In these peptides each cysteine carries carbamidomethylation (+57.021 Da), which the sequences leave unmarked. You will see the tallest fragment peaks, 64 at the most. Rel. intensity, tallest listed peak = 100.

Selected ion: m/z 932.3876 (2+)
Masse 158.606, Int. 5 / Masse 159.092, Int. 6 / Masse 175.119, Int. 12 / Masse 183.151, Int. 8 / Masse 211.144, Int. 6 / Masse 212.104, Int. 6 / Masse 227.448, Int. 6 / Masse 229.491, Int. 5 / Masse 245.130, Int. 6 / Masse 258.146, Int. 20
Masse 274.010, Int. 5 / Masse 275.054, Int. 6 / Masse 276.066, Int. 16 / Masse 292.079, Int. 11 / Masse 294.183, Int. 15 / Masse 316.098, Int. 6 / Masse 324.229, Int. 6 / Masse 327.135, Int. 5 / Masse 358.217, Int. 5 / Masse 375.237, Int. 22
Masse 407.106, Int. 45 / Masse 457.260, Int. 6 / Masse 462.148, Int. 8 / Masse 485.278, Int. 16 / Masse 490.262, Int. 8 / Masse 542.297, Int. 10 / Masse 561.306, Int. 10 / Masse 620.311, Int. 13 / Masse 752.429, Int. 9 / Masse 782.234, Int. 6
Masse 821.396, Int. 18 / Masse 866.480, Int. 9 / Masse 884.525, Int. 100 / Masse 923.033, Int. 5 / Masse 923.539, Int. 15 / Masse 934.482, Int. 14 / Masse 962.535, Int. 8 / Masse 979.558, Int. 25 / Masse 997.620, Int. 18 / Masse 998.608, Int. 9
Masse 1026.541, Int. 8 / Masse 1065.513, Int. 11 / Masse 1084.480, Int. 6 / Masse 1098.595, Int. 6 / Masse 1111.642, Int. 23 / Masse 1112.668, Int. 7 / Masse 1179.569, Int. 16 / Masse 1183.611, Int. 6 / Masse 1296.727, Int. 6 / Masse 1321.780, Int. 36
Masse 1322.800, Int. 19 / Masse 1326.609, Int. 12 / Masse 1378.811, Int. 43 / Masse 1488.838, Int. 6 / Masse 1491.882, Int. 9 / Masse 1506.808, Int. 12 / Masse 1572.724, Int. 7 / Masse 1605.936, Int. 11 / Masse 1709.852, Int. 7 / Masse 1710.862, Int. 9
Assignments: y2 +FK 294.183; y4 +YY 620.311; y6 +SN 821.396; y7 +I 934.482; y8 +M 1065.513; y9 +N 1179.569; y10 +F 1326.609; y12 +DM 1572.724; b2 +MC 292.079; b3 +D 407.106; b6-NH3 782.234
Peptide: MCDMFNMISNYYFK, probability 99%
Modified residues: only the fixed ones
Formula: C83H118N18O23S4
Precursor error: +5.7 ppm
Intensity explained: 21%
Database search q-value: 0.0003
Observed mass: 1862.761 Da
Order not shown by the fragments: M1-C2, S9-N10, F13-K14
Likely co-fragmented peptide: KEGGLGPLNIPLLADVTR, charge 2, m/z 932.04; its peaks: y1 175.119; b2 258.146; y3 375.237; b5 485.278; y4 490.262; b6 542.297; y5 561.306; b8 752.429; b9 866.480; y8 884.525; b10 979.558; y13 1378.811; y16 1605.936

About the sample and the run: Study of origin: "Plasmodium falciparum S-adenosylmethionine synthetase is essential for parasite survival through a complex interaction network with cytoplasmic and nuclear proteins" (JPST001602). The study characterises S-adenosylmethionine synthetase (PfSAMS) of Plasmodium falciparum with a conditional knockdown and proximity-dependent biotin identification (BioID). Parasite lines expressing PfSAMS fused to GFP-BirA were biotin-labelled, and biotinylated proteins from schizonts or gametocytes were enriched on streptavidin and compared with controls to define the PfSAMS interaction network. Conditions of this sample: organism: Plasmodium falciparum; strain: NF54; extract: streptavidin pull-down of biotinylated proteins; method: nanoLC-MS/MS Orbitrap Exploris 480 DDA positive mode. Digested with trypsin. Fragmented using HCD.